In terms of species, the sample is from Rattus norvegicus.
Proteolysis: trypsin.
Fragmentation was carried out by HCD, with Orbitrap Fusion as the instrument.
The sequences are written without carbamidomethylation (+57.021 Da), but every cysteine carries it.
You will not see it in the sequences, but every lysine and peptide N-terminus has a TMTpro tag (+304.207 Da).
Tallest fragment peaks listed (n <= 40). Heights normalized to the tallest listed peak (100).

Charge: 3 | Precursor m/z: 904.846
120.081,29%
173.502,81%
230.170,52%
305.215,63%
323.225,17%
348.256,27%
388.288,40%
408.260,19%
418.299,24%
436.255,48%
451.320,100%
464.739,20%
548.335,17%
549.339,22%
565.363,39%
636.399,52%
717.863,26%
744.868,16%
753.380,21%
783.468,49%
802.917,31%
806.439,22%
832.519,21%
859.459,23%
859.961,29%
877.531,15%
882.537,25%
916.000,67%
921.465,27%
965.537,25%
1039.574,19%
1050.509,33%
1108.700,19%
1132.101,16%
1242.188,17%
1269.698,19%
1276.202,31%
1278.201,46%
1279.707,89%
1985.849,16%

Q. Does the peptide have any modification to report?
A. Nope.

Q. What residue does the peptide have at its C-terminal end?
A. Lysine, symbol K.

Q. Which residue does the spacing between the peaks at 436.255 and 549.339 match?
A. It works out to 113.084, which fits leucine or isoleucine (L/I) (residue mass 113.084).

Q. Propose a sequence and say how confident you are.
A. MLQEDELRDAVLLVFANK
Confidence: 99%

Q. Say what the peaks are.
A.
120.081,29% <F immonium>
173.502,81% <none>
230.170,52% <none>
305.215,63% <whole tag>
323.225,17% <none>
348.256,27% <none>
388.288,40% <none>
408.260,19% <a1>
418.299,24% <none>
436.255,48% <b1>
451.320,100% <y1>
464.739,20% <none>
548.335,17% <y2-NH3>
549.339,22% <b2>
565.363,39% <y2>
636.399,52% <y3>
717.863,26% <b9²⁺>
744.868,16% <b10-NH3²⁺>
753.380,21% <b10²⁺>
783.468,49% <y4>
802.917,31% <b11²⁺>
806.439,22% <b4>
832.519,21% <none>
859.459,23% <b12²⁺>
859.961,29% <b12²⁺ isotope>
877.531,15% <none>
882.537,25% <y5>
916.000,67% <b13²⁺>
921.465,27% <b5>
965.537,25% <b14²⁺>
1039.574,19% <none>
1050.509,33% <b6>
1108.700,19% <y7>
1132.101,16% <none>
1242.188,17% <none>
1269.698,19% <none>
1276.202,31% <none>
1278.201,46% <none>
1279.707,89% <none>
1985.849,16% <none>

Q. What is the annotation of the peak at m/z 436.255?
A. The annotation at m/z 436.255 is b1, which stands for the first residue (M), charge 1+.

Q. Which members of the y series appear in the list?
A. y1, y2, y3, y4, y5 and y7.

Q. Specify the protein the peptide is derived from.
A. ADP-ribosylation factor 5 (Arf5, P84083), residues 110 to 127.

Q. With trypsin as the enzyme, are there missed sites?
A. It contains 1, located after R8.